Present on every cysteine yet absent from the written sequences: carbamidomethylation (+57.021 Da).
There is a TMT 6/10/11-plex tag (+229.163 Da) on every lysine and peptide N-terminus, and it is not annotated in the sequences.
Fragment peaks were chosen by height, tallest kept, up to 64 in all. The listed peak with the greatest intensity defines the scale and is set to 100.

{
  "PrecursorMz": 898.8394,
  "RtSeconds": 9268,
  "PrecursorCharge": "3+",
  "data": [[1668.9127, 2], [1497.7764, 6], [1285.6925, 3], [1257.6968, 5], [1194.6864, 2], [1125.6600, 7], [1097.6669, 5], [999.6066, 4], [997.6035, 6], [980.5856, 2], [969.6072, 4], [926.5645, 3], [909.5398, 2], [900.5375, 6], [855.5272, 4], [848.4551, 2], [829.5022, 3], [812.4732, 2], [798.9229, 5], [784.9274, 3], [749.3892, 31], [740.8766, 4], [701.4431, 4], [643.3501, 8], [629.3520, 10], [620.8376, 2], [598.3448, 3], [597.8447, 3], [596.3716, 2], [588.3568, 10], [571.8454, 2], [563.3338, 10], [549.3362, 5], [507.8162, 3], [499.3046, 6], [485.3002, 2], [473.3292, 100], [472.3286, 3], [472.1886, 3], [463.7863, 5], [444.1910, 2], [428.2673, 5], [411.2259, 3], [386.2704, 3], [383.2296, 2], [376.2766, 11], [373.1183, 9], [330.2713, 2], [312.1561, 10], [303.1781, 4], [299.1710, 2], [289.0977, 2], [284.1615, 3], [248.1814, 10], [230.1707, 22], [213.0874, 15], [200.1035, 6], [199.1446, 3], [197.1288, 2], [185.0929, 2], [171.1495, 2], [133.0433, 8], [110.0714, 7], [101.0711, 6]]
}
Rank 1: RVQIEAAQCPDVVVAQIDPK
Assignment confidence: 99%
Monoisotopic mass: 2693.4940 Da
Intensity explained: 83%
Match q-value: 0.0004
Protein: Gem-associated protein 2 (Gemin2, Q9CQQ4)
Position in protein: 44-63
Taxon: Mus musculus
Neutral mass: 2693.496 Da
Residues whose order the peaks leave open: V2-E5, P10-D11
Marked peaks:
- 101.0711: imm(Q)
- 133.0433: imm(C(cam))
- 171.1495: int. VV-CO
- 185.0929: int. PD-CO
- 199.1446: int. VV
- 200.1035: int. AQ
- 213.0874: int. PD
- 230.1707: tag ion
- 289.0977: int. QC
- 299.1710: int. VAQ
- 312.1561: int. PDV
- 373.1183: int. CPD
- 376.2766: y1+
- 386.2704: b1+
- 411.2259: int. PDVV
- 428.2673: b5++
- 463.7863: b6++
- 472.1886: int. CPDV
- 473.3292: y2+
- 499.3046: b7++
- 563.3338: b8++
- 588.3568: y3+
- 596.3716: b3-NH3+
- 643.3501: b9++
- 701.4431: y4+
- 740.8766: b11-NH3++
- 749.3892: b11++
- 798.9229: b12++
- 812.4732: y5-NH3+
- 829.5022: y5+
- 848.4551: b13++
- 855.5272: b5+
- 900.5375: y6+
- 909.5398: b6-NH3+
- 926.5645: b6+
- 969.6072: a7+
- 997.6035: b7+
- 999.6066: y7+
- 1097.6669: a8+
- 1125.6600: b8+
- 1257.6968: a9+
- 1285.6925: b9+
- 1497.7764: b11+

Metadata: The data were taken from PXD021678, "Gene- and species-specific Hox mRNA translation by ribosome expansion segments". The analysed material came from Mus musculus. The sample: strain: C3H/10T1/2; material: cell lysate; extract: 4xS1m aptamer RNA pulldown, RNase A eluate. Digested with trypsin. Data were collected with HCD fragmentation on LTQ Orbitrap Elite.